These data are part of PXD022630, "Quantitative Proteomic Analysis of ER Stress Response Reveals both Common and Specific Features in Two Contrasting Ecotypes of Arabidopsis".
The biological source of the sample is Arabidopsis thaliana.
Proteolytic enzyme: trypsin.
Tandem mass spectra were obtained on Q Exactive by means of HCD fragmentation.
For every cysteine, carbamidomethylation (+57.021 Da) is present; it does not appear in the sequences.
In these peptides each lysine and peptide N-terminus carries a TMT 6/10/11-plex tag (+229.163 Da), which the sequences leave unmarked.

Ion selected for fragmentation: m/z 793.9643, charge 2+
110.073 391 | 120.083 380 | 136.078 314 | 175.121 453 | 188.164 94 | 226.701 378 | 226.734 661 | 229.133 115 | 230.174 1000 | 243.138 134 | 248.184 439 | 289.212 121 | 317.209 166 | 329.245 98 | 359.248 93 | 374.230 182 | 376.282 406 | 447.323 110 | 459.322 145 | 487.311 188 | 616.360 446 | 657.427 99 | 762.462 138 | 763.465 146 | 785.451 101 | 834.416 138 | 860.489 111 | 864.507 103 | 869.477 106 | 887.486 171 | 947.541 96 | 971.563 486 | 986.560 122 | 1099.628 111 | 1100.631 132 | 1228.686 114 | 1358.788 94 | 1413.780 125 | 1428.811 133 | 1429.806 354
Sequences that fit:
* SGIEPSSVLELAR | firm
Modified residues: only the fixed ones; Chemical formula: C66[13C]4H120N17[15N]O23; Calculated mass: 1585.8878 Da; Matched intensity: 46%; Order taken from the database: P5-S7, L11-A12
Fragment annotation:
175.12: y1
359.25: y3
971.56: y9
1100.63: y10
317.21: b1
374.23: b2
487.31: b3
616.36: b4
887.49: b7
986.56: b8
1099.63: b9
1228.69: b10
229.13: y2-NH3
869.48: b7-H2O
289.21: a1
459.32: a3
785.45: precursor-NH3(2+)
230.17: cleaved tag